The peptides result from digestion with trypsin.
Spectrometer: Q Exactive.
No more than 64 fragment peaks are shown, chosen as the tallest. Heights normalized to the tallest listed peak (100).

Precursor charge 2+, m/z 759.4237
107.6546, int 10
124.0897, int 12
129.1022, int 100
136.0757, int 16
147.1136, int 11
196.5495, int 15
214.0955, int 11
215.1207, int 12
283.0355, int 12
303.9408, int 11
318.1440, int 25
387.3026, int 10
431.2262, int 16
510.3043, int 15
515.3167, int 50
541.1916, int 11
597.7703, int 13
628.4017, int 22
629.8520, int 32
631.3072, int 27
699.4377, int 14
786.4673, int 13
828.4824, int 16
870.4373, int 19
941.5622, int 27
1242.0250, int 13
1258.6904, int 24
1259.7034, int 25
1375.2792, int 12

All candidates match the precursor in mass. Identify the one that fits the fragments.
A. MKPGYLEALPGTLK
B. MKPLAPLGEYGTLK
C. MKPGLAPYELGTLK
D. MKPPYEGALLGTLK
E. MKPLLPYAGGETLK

Candidate A, MKPGYLEALPGTLK. For the b and y ions, the match counts are 8 for A, 3 for B, 3 for C, 3 for D and 3 for E.

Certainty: almost certain, 99%
Fragment annotation: {"y1-H2O": 129.1022, "Imm-Y": 136.0757, "y1": 147.1136, "internal-PGY": 318.1440, "internal-PGYL": 431.2262, "y5": 515.3167, "y6": 628.4017, "y12(2+)": 629.8520, "internal-PGYLEA": 631.3072, "y7": 699.4377, "y8": 828.4824, "y9": 941.5622, "y12": 1258.6904, "y12 iso1": 1259.7034}